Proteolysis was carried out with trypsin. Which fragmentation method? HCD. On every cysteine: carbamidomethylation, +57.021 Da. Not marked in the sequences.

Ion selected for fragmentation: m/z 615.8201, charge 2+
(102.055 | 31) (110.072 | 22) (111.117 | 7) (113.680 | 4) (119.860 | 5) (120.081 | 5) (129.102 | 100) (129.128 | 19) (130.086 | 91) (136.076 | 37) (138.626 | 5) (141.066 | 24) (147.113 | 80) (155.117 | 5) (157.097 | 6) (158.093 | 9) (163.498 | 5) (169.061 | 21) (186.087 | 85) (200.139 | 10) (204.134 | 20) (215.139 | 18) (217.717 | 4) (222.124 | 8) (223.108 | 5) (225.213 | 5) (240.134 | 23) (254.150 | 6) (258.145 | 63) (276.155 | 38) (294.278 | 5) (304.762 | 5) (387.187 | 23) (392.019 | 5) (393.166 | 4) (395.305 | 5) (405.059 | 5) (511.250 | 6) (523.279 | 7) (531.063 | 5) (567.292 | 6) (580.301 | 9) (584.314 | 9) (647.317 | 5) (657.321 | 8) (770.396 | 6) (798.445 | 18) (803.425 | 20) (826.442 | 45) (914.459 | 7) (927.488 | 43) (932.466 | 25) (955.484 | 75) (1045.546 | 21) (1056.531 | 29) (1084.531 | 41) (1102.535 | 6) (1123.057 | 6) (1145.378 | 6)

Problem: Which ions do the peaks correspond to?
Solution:
147.113 → y1+
276.155 → y2+
803.425 → y6+
932.466 → y7+
1045.546 → y8+
523.279 → y8++
580.301 → y9++
186.087 → b2+
584.314 → b5+
826.442 → b7+
955.484 → b8+
1084.531 → b9+
129.102 → y1-H2O+
130.086 → y1-NH3+
258.145 → y2-H2O+
387.187 → y3-H2O+
914.459 → y7-H2O+
169.061 → b2-NH3+
567.292 → b5-NH3+
158.093 → a2+
798.445 → a7+
927.488 → a8+
1056.531 → a9+
102.055 → immonium E

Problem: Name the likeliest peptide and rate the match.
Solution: ANIERLEEEK
ID confidence: 0.99

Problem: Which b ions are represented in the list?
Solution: b2, b5, b7, b8 and b9.

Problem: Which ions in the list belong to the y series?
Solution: y1, y2, y6, y7, y8 and y9.

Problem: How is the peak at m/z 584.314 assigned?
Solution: Peak at m/z 584.314, assigned b5+: the first 5 residues (ANIER), charge 1+.

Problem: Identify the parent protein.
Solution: Rab11 family-interacting protein 3 (Rab11fip3, Q8CHD8), residues 858 to 867.